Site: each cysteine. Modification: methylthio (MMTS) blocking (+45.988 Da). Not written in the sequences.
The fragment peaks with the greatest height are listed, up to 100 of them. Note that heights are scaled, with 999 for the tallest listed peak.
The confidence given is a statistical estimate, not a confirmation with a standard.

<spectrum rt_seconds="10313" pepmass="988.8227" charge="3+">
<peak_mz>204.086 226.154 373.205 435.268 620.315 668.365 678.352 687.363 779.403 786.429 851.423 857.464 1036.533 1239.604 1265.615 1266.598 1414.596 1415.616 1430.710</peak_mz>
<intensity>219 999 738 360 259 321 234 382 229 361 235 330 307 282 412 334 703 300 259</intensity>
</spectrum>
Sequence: QAAGNLISQGIDALVVCGGDGSLTGADLFR, 60% / none of these, 40%
Measured neutral mass: 2963.446 Da
Annotation: 435.268 -> y3, 678.352 -> y6, 779.403 -> y7, 1036.533 -> y10, 1265.615 -> y13, 1414.596 -> y14, 668.365 -> b7

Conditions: Species sampled: Saccharomyces cerevisiae. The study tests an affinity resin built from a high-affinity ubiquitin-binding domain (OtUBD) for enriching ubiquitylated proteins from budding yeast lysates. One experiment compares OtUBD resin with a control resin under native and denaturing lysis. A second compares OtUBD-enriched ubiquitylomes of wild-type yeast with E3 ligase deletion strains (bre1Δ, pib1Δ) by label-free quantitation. Yeast grown in YPD to mid-log phase and lysed by cryogrinding with NEM. Lysate was native or urea-denatured, then pulled down with OtUBD or control resin and eluted with glycine pH 2.5. Proteins were MMTS-alkylated, trypsin-digested and analysed by LC-MS/MS on a Q Exactive. Sample details: material: whole cell lysate, affinity pulldown eluate; medium: YPD; time: mid-exponential phase. Cleaved with trypsin. The mass spectrometer was Q Exactive.